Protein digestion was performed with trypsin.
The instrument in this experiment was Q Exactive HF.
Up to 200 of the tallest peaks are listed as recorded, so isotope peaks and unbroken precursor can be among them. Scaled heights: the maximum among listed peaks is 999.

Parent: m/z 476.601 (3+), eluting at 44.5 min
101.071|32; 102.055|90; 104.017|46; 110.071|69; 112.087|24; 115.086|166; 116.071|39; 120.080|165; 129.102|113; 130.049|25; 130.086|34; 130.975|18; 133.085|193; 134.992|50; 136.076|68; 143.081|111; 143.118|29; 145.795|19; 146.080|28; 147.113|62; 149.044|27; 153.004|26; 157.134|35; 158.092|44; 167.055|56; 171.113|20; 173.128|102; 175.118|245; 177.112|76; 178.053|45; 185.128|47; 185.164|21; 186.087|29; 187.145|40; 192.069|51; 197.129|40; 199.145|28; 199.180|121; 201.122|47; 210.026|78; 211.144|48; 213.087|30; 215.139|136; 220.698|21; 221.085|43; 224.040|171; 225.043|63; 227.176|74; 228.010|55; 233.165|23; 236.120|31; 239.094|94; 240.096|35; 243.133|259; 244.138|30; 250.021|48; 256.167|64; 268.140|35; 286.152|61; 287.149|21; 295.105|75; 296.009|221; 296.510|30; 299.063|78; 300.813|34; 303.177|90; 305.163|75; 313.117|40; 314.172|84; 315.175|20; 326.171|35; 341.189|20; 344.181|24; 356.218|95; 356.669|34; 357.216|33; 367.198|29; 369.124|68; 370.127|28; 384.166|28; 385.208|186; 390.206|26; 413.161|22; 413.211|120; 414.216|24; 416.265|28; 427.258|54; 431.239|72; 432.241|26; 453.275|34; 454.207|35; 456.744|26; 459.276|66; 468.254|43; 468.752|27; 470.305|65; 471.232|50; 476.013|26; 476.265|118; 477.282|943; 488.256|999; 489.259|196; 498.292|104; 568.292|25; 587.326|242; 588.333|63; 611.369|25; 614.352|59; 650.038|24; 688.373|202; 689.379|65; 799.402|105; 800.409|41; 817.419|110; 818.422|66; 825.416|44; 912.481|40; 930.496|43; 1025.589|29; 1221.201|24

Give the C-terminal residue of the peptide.
That is arginine (R).

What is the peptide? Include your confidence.
  AAIELLETVGQQR [near certain]

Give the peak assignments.
488.256 = y4 | 243.133 = int(IE) | 175.118 = y1 | 587.326 = y5 | 688.373 = y6 | 489.259 = y4 isotope | 385.208 = b4 | 115.086 = a2 | 215.139 = int(IE-28) | 199.180 = int(LL-28) | 413.211 = int(VGQQ) | 143.081 = b2 | 817.419 = y7 | 799.402 = y7-18 | 498.292 = b5 | 173.128 = int(TV-28) | 356.218 = int(IEL) | 303.177 = y2 | 102.055 = imm. E | 314.172 = int(AIE) | 227.176 = int(LL) | 431.239 = y3 | 818.422 = y7 isotope | 689.379 = y6 isotope | 256.167 = b3 | 588.333 = y5 isotope | 286.152 = y2-17 | 427.258 = int(AIEL) | 471.232 = y4-17 | 201.122 = int(TV) | 185.128 = int(AI) | 158.092 = y1-17 | 930.496 = y8 | 800.409 = y7-18 isotope | 912.481 = y8-18 | 326.171 = int(LET-18) | 157.134 = int(AI-28) | 357.216 = a4 | 101.071 = imm. Q | 236.120 = y4-17^2 | 244.138 = int(IE) isotope | 186.087 = int(GQ) | 1025.589 = y9-18 | 367.198 = b4-18 | 432.241 = y3 isotope | 456.744 = y8-18^2 | 611.369 = b6 | 414.216 = int(VGQQ) isotope | 344.181 = int(LET) | 112.087 = imm. R-17 | 315.175 = int(AIE) isotope

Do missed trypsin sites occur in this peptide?
Count: 0.